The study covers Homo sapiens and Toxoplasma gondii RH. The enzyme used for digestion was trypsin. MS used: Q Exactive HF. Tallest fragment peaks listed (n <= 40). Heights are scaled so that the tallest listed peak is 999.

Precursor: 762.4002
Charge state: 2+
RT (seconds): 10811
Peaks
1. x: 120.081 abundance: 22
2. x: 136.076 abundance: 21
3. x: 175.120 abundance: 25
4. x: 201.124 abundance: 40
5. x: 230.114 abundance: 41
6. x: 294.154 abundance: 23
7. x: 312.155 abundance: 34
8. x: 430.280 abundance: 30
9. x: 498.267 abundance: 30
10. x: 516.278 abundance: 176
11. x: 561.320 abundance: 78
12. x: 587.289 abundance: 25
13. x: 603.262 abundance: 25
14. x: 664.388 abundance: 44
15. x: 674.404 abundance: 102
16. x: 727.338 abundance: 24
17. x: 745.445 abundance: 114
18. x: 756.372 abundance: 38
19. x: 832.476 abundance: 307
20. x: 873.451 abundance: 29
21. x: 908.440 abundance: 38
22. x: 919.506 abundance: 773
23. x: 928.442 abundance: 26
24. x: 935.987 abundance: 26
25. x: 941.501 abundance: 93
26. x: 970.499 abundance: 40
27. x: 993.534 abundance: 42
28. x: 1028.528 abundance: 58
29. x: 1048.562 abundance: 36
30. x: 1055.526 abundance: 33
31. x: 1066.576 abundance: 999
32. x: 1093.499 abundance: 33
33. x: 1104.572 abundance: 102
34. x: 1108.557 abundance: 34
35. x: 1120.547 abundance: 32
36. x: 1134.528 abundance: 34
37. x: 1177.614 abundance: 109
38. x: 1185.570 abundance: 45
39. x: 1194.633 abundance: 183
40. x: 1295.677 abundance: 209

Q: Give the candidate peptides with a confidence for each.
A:
1) EVTQFSSALMGVVR | 99%

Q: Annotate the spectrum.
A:
- F immonium, 120.081
- y1, 175.120
- a2, 201.124
- int TQ, 230.114
- b3-H2O, 312.155
- y4, 430.280
- y5, 561.320
- b5-H2O, 587.289
- y6, 674.404
- y7, 745.445
- y8, 832.476
- y9, 919.506
- y10-H2O, 1048.562
- y10, 1066.576
- b11-NH3, 1134.528
- y11-NH3, 1177.614
- y11, 1194.633
- y12, 1295.677

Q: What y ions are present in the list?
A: y1, y4, y5, y6, y7, y8, y9, y10, y11 and y12.

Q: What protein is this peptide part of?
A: Signal recognition particle 14 kDa protein (BN1205_078110, B6KAS8, Toxoplasma gondii), residues 81 to 94.

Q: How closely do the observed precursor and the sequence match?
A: Against the calculated m/z of 762.3980, the error is +2.9 ppm.